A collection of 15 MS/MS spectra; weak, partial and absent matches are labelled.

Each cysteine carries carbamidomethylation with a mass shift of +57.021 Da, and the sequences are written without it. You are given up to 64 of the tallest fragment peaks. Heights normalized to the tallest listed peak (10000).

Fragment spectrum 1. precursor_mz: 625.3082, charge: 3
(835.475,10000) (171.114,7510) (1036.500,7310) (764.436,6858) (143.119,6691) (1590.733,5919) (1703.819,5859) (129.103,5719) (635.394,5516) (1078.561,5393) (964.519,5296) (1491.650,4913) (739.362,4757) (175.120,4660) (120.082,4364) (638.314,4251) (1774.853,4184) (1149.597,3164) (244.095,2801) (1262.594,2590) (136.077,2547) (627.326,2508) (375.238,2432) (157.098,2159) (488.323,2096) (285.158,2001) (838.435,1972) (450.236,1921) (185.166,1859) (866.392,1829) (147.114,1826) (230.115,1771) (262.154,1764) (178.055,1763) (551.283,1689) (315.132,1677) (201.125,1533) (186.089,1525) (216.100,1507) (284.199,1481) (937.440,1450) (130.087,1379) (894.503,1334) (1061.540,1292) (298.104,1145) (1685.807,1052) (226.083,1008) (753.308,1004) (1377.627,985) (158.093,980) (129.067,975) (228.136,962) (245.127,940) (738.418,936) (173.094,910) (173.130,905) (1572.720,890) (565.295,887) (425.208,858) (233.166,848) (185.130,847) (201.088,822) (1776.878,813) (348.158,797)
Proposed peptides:
1) VALVNDSLSDVTSTTSSR and a sodium ion in place of a proton (+21.982 Da), position not fixed by the fragments - probable, 90%
Species: Homo sapiens
Peak identities:
175.120,y(1)
262.154,y(2)
450.236,y(4)
551.283,y(5)
638.314,y(6)
739.362,y(7)
838.435,y(8)
1377.627,y(13)
1491.650,y(14)
1590.733,y(15)
1703.819,y(16)
1774.853,y(17)
171.114,b(2)
284.199,b(3)
1036.500,b(10)
158.093,y(1)-NH3
245.127,y(2)-NH3
1572.720,y(15)-H2O
1685.807,y(16)-H2O
143.119,a(2)
173.130,internal SL-CO
185.130,internal AL
201.125,internal SL

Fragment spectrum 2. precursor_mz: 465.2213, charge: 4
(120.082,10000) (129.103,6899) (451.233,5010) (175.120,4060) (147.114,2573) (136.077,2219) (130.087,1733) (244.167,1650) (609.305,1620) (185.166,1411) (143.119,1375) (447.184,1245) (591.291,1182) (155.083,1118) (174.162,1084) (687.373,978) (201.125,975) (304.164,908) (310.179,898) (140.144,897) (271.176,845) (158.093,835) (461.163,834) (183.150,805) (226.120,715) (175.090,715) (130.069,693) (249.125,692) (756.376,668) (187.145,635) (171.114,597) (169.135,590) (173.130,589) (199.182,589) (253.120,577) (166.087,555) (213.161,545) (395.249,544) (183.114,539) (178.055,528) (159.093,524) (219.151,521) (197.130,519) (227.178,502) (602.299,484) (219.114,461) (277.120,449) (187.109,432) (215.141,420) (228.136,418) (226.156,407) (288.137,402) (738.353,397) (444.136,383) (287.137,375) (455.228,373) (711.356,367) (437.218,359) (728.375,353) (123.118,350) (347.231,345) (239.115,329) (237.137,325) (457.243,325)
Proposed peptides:
1) KETSEEKPPAEGSEDPK - outside chance, 35%
Peak identities:
147.114,y(1)
244.167,y(2)
288.137,b(5)++
129.103,y(1)-H2O
130.087,y(1)-NH3
226.156,y(2)-H2O

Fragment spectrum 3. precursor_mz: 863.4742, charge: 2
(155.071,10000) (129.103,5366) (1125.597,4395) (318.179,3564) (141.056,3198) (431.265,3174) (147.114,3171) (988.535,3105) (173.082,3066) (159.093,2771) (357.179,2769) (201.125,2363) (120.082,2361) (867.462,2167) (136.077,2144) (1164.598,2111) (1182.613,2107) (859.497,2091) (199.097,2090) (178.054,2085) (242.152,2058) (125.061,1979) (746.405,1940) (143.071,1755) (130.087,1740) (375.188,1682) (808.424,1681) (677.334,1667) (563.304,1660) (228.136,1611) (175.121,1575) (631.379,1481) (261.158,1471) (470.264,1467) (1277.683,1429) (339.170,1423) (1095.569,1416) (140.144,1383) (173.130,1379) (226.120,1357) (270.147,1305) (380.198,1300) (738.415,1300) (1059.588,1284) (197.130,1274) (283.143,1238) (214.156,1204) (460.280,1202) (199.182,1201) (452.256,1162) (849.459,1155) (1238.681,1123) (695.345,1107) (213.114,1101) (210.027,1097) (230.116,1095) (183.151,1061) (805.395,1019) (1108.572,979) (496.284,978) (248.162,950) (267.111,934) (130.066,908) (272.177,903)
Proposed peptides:
1) LSSSIIHEIDSILGNK - secure, 99%
Molecular formula: C75H128N20O26; Theoretical neutral mass: 1724.9309 Da; Mass error: +1.7 ppm; Share of listed intensity explained: 49%; Bonds covered: 13 of 15; Species: Homo sapiens; Order taken from the database: L1-S2
Peak identities:
147.114,y(1)
261.158,y(2)
318.179,y(3)
431.265,y(4)
631.379,y(6)
746.405,y(7)
859.497,y(8)
988.535,y(9)
1125.597,y(10)
563.304,y(10)++
1238.681,y(11)
201.125,b(2)
375.188,b(4)
738.415,b(7)
867.462,b(8)
1095.569,b(10)
1182.613,b(11)
129.103,y(1)-H2O
130.087,y(1)-NH3
1108.572,y(10)-NH3
270.147,b(3)-H2O
357.179,b(4)-H2O
470.264,b(5)-H2O
849.459,b(8)-H2O
1164.598,b(11)-H2O
1277.683,b(12)-H2O
173.130,a(2)
267.111,internal HE
380.198,internal IHE

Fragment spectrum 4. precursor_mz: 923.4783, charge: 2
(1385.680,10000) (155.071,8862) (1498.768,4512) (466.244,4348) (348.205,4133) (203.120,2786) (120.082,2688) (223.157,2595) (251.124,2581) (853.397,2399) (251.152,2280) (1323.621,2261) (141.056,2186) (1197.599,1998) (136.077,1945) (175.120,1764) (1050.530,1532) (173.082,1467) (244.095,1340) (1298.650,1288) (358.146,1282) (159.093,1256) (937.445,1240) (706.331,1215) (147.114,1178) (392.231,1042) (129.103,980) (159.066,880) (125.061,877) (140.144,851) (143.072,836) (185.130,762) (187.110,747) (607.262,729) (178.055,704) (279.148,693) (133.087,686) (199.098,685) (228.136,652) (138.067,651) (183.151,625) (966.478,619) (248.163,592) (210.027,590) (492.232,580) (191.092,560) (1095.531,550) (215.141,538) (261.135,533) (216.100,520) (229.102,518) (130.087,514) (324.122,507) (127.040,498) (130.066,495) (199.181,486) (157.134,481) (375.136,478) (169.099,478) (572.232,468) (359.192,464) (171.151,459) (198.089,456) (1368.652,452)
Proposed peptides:
1) PLHISTFINELDSGFR - secure, 99%
Molecular formula: C84H128N22O25; Theoretical neutral mass: 1844.9421 Da; Mass error: -0.0 ppm; Share of listed intensity explained: 37%; Bonds covered: 8 of 15; Species: Homo sapiens; Order taken from the database: P1-H3, N9-D12, S13-F15
Peak identities:
175.120,y(1)
466.244,y(4)
937.445,y(8)
1050.530,y(9)
1197.599,y(10)
1298.650,y(11)
1385.680,y(12)
1498.768,y(13)
348.205,b(3)
1368.652,y(12)-NH3
183.151,a(2)
120.082,imm(F)

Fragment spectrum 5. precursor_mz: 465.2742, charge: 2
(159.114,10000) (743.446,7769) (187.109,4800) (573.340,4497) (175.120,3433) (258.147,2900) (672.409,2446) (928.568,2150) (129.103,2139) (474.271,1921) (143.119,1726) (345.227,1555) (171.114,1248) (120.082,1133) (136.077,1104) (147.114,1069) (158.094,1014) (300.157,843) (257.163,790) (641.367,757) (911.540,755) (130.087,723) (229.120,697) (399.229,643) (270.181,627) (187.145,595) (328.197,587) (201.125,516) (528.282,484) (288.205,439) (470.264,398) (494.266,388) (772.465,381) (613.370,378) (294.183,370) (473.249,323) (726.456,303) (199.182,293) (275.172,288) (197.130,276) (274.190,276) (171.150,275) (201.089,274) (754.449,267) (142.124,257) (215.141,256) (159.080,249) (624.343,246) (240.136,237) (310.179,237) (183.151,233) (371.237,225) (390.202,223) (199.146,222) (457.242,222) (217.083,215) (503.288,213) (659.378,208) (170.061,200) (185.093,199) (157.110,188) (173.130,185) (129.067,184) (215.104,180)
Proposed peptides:
1) SVAVVEAVR - secure, 99%
Molecular formula: C40H72N12O13; Theoretical neutral mass: 928.5342 Da; Mass error: -0.4 ppm; Share of listed intensity explained: 72%; Bonds covered: 7 of 8; Species: Homo sapiens; Peptide ends: one end was not made by the enzyme; Order taken from the database: S1-V2
Peak identities:
175.120,y(1)
274.190,y(2)
345.227,y(3)
474.271,y(4)
573.340,y(5)
672.409,y(6)
743.446,y(7)
187.109,b(2)
258.147,b(3)
157.110,y(1)-H2O
158.094,y(1)-NH3
257.163,y(2)-NH3
328.197,y(3)-NH3
457.242,y(4)-NH3
240.136,b(3)-H2O
159.114,a(2)
143.119,internal VA-CO
171.114,internal VA
171.150,internal VV-CO
199.146,internal VV
201.089,internal EA
201.125,internal VE-CO
229.120,internal VE
300.157,internal VEA
399.229,internal AVVE

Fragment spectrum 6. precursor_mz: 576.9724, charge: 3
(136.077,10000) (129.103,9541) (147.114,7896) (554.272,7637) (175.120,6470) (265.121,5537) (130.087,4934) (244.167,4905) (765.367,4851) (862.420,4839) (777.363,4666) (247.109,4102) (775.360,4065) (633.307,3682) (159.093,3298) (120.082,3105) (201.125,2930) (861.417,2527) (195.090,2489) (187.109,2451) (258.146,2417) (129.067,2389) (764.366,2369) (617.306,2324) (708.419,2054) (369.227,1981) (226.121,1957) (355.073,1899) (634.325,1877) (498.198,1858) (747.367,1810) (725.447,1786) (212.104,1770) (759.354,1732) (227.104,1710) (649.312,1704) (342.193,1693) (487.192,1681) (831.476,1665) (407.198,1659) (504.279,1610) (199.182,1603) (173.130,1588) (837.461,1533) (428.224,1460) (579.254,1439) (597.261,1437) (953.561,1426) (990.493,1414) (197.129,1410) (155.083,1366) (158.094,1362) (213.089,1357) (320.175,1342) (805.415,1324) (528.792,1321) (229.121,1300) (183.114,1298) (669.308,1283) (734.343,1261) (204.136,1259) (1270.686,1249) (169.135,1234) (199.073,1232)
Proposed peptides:
1) RATETSEVESLRPPR selected as M+1 - favoured, 75%
Peak identities:
175.120,y(1)
369.227,y(3)
725.447,y(6)
953.561,y(8)
1270.686,y(11)
775.360,b(7)
158.094,y(1)-NH3
708.419,y(6)-NH3
837.461,y(7)-NH3
747.367,a(7)

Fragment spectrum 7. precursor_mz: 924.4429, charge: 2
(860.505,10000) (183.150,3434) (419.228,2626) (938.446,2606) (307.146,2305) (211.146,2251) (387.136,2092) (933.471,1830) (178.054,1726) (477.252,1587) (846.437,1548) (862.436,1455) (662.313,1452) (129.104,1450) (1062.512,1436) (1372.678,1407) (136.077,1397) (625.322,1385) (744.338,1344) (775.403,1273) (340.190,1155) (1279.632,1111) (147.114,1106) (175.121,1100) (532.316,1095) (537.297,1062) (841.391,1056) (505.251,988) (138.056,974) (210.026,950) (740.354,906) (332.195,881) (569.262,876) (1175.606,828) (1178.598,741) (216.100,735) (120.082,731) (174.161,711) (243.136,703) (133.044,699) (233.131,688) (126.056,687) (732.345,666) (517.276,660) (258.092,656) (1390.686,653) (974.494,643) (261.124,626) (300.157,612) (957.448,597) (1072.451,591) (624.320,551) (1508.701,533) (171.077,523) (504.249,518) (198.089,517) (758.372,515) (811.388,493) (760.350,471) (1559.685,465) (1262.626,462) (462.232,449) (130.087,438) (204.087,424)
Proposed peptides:
1) PLENDTGFQAQDISGQK - secure, 99%
Molecular formula: C78H122N22O30; Theoretical neutral mass: 1846.8697 Da; Mass error: +0.8 ppm; Share of listed intensity explained: 30%; Bonds covered: 11 of 16; Order taken from the database: P1-L2, N4-D5, G7-F8, Q11-D12, G15-Q16
Peak identities:
147.114,y(1)
332.195,y(3)
419.228,y(4)
532.316,y(5)
775.403,y(7)
846.437,y(8)
974.494,y(9)
1178.598,y(11)
1279.632,y(12)
1508.701,y(14)
211.146,b(2)
340.190,b(3)
569.262,b(5)
129.104,y(1)-H2O
130.087,y(1)-NH3
758.372,y(7)-NH3
1262.626,y(12)-NH3
183.150,a(2)
120.082,imm(F)

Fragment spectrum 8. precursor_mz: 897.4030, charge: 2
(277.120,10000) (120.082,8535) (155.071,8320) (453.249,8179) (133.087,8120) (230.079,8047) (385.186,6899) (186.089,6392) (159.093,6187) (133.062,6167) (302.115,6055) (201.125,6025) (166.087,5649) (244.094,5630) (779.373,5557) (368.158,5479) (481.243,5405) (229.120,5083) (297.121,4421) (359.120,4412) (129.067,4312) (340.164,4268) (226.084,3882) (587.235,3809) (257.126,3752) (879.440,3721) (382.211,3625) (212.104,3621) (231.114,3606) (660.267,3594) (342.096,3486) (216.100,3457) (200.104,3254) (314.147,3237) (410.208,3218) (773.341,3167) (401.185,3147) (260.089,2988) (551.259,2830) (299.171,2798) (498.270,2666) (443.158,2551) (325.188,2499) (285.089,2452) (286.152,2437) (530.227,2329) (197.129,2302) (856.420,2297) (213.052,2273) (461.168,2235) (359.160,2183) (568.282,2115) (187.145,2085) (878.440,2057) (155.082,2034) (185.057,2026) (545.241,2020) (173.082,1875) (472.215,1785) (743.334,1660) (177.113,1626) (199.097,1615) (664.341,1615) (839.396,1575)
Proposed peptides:
1) GAANALSGDVWDIDNEF - probable, 90%
Molecular formula: C78H112N20O29; Theoretical neutral mass: 1792.7904 Da; Mass error: +0.6 ppm; Share of listed intensity explained: 38%; Bonds covered: 7 of 16; Species: Homo sapiens; Peptide ends: one end was not made by the enzyme; Order taken from the database: G1-A2, S7-V10, W11-E16
Peak identities:
166.087,y(1)
129.067,b(2)
200.104,b(3)
314.147,b(4)
385.186,b(5)
498.270,b(6)
856.420,b(10)
277.120,y(2)-H2O
297.121,b(4)-NH3
368.158,b(5)-NH3
481.243,b(6)-NH3
568.282,b(7)-NH3
839.396,b(10)-NH3
286.152,a(4)
257.126,internal AAN
260.089,internal SGD
299.171,internal NAL
359.120,internal DNE
359.160,internal SGDV
401.185,internal DVW
530.227,internal WDID
120.082,imm(F)
159.093,imm(W)

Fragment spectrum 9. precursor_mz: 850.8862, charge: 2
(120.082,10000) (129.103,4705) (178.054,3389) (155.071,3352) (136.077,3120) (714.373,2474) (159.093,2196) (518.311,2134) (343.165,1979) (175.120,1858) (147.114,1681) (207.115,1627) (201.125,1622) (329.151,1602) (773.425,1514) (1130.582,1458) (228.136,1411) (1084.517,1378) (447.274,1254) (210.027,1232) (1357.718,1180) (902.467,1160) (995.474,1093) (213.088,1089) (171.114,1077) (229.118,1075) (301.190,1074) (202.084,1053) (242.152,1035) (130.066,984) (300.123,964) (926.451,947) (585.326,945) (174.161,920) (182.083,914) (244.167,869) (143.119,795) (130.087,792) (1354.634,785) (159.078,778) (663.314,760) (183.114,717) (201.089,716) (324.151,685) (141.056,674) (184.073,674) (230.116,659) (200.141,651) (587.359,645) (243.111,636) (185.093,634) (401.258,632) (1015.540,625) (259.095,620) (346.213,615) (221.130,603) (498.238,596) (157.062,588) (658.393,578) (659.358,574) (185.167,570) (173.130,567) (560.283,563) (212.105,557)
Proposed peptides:
1) KLDVEEPDSANSSFY - probable, 90%
Molecular formula: C74H109N17O29; Theoretical neutral mass: 1699.7577 Da; Mass error: +0.1 ppm; Share of listed intensity explained: 29%; Bonds covered: 6 of 14; Species: Homo sapiens; Peptide ends: one end was not made by the enzyme; Order taken from the database: K1-E5, P7-D8, S9-A10, N11-S13
Peak identities:
182.083,y(1)
329.151,y(2)
585.326,b(5)
714.373,b(6)
926.451,b(8)
1084.517,b(10)
995.474,b(9)-H2O
498.238,b(9)-H2O++
1354.634,b(13)-H2O
300.123,internal PDS
120.082,imm(F)
136.077,imm(Y)

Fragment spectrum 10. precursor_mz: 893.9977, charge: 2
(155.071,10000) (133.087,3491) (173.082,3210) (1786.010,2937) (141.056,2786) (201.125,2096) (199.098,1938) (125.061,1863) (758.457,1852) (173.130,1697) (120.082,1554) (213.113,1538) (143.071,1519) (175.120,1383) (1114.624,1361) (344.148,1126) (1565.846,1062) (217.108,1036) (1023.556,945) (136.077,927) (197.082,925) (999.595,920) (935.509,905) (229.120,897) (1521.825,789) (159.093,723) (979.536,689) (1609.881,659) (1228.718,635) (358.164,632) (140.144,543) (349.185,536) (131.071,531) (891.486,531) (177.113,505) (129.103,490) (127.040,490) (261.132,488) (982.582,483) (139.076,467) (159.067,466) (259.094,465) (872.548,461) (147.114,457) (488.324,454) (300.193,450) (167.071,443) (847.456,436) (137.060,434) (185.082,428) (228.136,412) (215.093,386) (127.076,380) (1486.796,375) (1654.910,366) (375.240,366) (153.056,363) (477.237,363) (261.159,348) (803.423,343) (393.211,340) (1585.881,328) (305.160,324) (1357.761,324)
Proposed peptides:
1) TVVEEIDPRGKVLSSR selected as M+2 - favoured, 75%
Peak identities:
175.120,y(1)
349.185,y(3)
1114.624,y(10)
201.125,b(2)
300.193,b(3)
982.582,y(9)-NH3
173.130,a(2)

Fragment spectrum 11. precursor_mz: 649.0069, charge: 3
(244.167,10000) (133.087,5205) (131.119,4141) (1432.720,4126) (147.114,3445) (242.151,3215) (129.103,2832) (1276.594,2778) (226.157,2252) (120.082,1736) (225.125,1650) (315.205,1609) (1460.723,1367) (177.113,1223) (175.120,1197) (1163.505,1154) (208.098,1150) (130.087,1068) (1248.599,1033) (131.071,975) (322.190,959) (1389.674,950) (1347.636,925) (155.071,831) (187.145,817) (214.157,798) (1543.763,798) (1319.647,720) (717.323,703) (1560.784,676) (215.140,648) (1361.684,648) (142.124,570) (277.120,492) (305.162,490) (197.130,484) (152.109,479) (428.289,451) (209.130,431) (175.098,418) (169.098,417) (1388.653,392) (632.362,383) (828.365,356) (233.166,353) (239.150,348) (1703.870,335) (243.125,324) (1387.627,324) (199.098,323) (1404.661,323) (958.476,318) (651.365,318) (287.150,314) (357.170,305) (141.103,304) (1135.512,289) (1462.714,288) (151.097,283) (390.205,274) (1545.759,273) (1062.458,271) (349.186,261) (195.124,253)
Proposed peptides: unassigned

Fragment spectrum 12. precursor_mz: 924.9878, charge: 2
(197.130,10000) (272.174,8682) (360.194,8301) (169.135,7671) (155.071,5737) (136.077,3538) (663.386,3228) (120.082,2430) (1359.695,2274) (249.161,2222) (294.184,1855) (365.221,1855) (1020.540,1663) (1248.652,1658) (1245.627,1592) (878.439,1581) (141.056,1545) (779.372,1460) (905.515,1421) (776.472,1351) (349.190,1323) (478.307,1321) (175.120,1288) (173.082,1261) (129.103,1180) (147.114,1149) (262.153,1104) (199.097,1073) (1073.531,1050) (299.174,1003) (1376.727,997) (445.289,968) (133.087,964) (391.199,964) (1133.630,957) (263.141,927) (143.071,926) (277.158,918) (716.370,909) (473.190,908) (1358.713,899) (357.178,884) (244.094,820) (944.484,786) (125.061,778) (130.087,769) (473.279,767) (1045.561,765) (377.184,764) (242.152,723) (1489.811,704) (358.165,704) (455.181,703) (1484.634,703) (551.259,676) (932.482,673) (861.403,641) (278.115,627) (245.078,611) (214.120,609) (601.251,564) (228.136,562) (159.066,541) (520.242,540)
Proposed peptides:
1) PVYIQDLDEIGQLAFK - secure, 99%
Molecular formula: C86H133N19O26; Theoretical neutral mass: 1847.9669 Da; Mass error: -3.2 ppm; Share of listed intensity explained: 62%; Bonds covered: 13 of 15; Species: Homo sapiens; Order taken from the database: P1-V2, G11-Q12
Peak identities:
147.114,y(1)
294.184,y(2)
365.221,y(3)
478.307,y(4)
663.386,y(6)
776.472,y(7)
905.515,y(8)
1020.540,y(9)
1133.630,y(10)
1248.652,y(11)
1376.727,y(12)
1489.811,y(13)
197.130,b(2)
360.194,b(3)
473.279,b(4)
716.370,b(6)
944.484,b(8)
1073.531,b(9)
129.103,y(1)-H2O
130.087,y(1)-NH3
277.158,y(2)-NH3
1358.713,y(12)-H2O
1359.695,y(12)-NH3
169.135,a(2)
242.152,internal IQ
244.094,internal QD
245.078,internal DE
263.141,internal VY
299.174,internal IGQ
357.178,internal IQD
358.165,internal LDE
473.190,internal DLDE
520.242,internal YIQD
120.082,imm(F)
136.077,imm(Y)

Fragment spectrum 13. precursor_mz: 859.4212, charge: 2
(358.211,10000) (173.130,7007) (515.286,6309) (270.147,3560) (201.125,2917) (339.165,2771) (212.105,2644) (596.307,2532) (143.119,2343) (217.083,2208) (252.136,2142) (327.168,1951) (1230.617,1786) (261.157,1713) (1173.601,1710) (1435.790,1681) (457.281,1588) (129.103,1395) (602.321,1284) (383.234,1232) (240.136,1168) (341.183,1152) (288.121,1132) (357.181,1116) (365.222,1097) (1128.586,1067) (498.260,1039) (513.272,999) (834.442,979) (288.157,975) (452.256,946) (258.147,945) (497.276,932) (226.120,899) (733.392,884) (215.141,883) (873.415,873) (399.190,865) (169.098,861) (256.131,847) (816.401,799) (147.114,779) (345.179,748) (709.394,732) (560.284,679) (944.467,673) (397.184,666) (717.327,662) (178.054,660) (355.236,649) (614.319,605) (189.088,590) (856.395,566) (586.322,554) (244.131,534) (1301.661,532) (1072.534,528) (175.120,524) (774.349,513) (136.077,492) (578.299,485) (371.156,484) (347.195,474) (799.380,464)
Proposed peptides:
1) TVSEAGPNQTFEVPNK - secure, 99%
Molecular formula: C74H116N20O27; Theoretical neutral mass: 1716.8319 Da; Mass error: -2.3 ppm; Share of listed intensity explained: 52%; Bonds covered: 12 of 15; Species: Homo sapiens; Peptide ends: one end was not made by the enzyme; Order taken from the database: T1-V2, P7-Q9
Peak identities:
147.114,y(1)
261.157,y(2)
358.211,y(3)
457.281,y(4)
586.322,y(5)
733.392,y(6)
834.442,y(7)
1173.601,y(10)
1230.617,y(11)
1301.661,y(12)
201.125,b(2)
288.157,b(3)
129.103,y(1)-H2O
244.131,y(2)-NH3
341.183,y(3)-NH3
578.299,y(10)-H2O++
270.147,b(3)-H2O
399.190,b(4)-H2O
173.130,a(2)
189.088,internal SE-CO
212.105,internal PN
217.083,internal SE
226.120,internal AGP
288.121,internal SEA
397.184,internal GPNQ
717.327,internal PNQTFE

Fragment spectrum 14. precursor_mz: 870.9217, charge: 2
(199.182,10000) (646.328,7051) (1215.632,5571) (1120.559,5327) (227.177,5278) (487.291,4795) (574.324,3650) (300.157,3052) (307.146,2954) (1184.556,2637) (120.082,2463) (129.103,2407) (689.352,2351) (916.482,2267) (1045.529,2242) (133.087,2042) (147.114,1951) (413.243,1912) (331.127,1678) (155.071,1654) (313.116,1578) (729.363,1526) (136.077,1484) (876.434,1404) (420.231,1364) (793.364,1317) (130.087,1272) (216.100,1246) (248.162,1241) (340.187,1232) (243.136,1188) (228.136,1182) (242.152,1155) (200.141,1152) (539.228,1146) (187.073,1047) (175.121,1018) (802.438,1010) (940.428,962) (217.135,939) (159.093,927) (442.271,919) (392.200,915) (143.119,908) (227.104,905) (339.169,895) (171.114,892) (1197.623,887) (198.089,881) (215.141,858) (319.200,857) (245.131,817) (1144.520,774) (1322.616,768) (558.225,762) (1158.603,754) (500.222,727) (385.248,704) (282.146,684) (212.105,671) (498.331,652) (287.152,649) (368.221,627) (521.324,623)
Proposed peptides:
1) LLQSDPFFM(ox)PEICK - secure, 99%
Molecular formula: C79H121N17O23S2; Theoretical neutral mass: 1739.8263 Da; Mass error: +1.5 ppm; Share of listed intensity explained: 49%; Bonds covered: 9 of 13; Species: Homo sapiens; Peptide ends: one end was not made by the enzyme; Order taken from the database: Q3-S4, P6-F7, P10-E11
Peak identities:
147.114,y(1)
307.146,y(2)
420.231,y(3)
646.328,y(5)
793.364,y(6)
940.428,y(7)
1184.556,y(9)
227.177,b(2)
442.271,b(4)
129.103,y(1)-H2O
130.087,y(1)-NH3
729.363,y(6)-CH4SO
876.434,y(7)-CH4SO
1120.559,y(9)-CH4SO
1322.616,y(11)-CH4SO
199.182,a(2)
313.116,internal QSD-H2O
331.127,internal QSD
340.187,internal PEI
392.200,internal PFF
500.222,internal PEIC
120.082,imm(F)

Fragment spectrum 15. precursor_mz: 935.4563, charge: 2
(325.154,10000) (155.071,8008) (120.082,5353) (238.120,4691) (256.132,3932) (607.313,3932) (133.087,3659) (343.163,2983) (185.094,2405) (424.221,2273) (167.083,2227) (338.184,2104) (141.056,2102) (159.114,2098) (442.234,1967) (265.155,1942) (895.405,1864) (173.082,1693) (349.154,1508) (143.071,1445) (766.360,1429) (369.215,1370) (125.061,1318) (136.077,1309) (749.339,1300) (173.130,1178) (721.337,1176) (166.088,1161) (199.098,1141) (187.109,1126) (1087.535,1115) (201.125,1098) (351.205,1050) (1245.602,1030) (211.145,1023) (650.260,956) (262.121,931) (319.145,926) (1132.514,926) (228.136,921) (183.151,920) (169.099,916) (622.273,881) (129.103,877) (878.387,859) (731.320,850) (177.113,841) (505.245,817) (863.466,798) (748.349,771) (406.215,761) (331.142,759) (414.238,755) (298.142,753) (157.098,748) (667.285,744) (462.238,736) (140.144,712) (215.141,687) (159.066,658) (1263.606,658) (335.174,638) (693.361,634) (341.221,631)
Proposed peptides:
1) GGFSFGNVEPASLPSASVF - probable, 90%
Molecular formula: C86H124N20O27; Theoretical neutral mass: 1868.8945 Da; Mass error: +1.9 ppm; Share of listed intensity explained: 49%; Bonds covered: 8 of 18; Species: Homo sapiens; Peptide ends: one end was not made by the enzyme; Order taken from the database: G1-F3, F5-N7, P10-L13, P14-S17
Peak identities:
166.088,y(1)
265.155,y(2)
607.313,y(6)
262.121,b(3)
349.154,b(4)
667.285,b(7)
766.360,b(8)
895.405,b(9)
1263.606,b(13)
331.142,b(4)-H2O
650.260,b(7)-NH3
748.349,b(8)-H2O
749.339,b(8)-NH3
878.387,b(9)-NH3
1132.514,b(12)-H2O
1245.602,b(13)-H2O
238.120,internal PAS-H2O
256.132,internal PAS
298.142,internal EPA
319.145,internal FGN
325.154,internal NVE-H2O
343.163,internal NVE
369.215,internal PASL
442.234,internal PSASV
120.082,imm(F)

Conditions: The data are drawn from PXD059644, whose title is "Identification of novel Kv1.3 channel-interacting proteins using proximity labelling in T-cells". The sample was obtained from Homo sapiens. Proximity-labelling proteomics to find proteins interacting with the Kv1.3 potassium channel in Jurkat T cells. TurboID was fused to the N or C terminus of Kv1.3, or to a C-terminal fusion lacking the PDZ-binding motif, and stably expressed. Biotinylated proteins (streptavidin pull-down) and whole-cell proteomes were compared with untransduced control cells (n=3 per group). Protein digestion was performed with trypsin. MS/MS acquired on Q Exactive. Where isotope peaks gave a fragment's charge, it was converted to its singly charged m/z.